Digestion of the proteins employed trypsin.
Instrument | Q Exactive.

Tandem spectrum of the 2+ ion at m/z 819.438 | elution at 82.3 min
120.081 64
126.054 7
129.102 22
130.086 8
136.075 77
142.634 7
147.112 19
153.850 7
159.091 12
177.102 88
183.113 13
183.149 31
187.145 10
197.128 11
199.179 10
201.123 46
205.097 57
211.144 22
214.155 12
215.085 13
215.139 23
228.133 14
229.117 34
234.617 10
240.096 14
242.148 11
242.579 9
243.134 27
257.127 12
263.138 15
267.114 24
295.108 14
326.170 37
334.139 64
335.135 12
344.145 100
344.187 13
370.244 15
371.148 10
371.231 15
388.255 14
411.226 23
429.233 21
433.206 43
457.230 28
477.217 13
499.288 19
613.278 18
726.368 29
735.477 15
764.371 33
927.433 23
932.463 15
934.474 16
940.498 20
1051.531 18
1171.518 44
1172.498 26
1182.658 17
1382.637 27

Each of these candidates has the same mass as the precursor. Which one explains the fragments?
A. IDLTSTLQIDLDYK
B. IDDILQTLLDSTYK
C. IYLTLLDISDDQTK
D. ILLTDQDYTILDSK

Answer: B (IDDILQTLLDSTYK). How many b and y ions does each candidate match? 2 for A, 8 for B, 1 for C and 1 for D.

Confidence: 99%
Peak assignments:
344.145  b(3)+
136.075  immonium Y
201.123  a(2)+
229.117  b(2)+
726.368  y(6)+
457.230  b(4)+
411.226  y(3)+
129.102  y(1)-H2O+
429.233  a(4)+
940.498  y(8)+
147.112  y(1)+
613.278  y(5)+
1051.531  y(9)-NH3+
130.086  y(1)-NH3+